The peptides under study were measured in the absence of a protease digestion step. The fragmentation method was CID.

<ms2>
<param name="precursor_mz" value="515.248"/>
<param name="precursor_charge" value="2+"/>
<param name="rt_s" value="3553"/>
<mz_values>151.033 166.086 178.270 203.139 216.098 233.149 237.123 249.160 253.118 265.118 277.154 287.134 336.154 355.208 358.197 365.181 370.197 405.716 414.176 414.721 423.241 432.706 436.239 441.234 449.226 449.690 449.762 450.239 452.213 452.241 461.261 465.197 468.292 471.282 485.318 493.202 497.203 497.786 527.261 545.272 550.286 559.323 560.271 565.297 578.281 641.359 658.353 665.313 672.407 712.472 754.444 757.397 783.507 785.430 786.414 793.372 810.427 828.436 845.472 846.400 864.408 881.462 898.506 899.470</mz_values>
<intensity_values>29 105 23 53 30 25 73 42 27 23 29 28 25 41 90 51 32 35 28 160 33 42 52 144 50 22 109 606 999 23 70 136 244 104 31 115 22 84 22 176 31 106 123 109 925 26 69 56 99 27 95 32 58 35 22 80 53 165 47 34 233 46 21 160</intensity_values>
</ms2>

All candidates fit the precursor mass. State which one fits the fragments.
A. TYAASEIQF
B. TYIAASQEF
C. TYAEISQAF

Chosen: C (TYAEISQAF).

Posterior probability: 0.99
Fragment assignments: 166.086: y1 | 216.098: internal SQ | 237.123: y2 | 265.118: b2 | 287.134: internal SQA | 336.154: b3 | 365.181: y3 | 452.213: y4 | 465.197: b4 | 550.286: a5 | 560.271: b5-H2O | 565.297: y5 | 578.281: b5 | 665.313: b6 | 793.372: b7 | 846.400: b8-H2O | 864.408: b8